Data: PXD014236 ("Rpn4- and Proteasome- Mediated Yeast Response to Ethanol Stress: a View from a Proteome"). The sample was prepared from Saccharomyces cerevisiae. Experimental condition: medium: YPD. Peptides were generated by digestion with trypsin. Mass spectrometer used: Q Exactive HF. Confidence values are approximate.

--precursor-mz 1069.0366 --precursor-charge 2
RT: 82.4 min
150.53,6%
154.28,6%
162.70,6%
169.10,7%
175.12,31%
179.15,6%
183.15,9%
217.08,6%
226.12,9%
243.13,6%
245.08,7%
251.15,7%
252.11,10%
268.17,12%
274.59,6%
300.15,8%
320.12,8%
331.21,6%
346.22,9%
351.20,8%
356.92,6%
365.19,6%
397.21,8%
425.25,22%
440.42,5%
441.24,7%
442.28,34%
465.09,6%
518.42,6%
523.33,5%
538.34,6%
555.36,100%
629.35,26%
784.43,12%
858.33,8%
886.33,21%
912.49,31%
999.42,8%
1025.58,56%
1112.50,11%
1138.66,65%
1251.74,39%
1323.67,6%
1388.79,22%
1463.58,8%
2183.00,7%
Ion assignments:
175.12 y1
442.28 y4
555.36 y5
784.43 y7
912.49 y8
1025.58 y9
1138.66 y10
1251.74 y11
1388.79 y12
320.12 b3
886.33 b8
999.42 b9
1112.50 b10
425.25 y4-NH3
538.34 y5-NH3
169.10 PA internal
217.08 DE-CO internal
245.08 DE internal
251.15 HL internal
252.11 NH internal
268.17 PAV internal
365.19 NHL internal
397.21 DLPA internal
Top hit: GFDDEANHLLLQNDLPAVR - 0.99
Mods: none | Chemical formula: C93H145N27O31 | Theoretical neutral mass: 2136.0600 Da | Mass error: -0.6 ppm | Share of listed intensity explained: 75% | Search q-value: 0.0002 | Observed mass: 2136.059 Da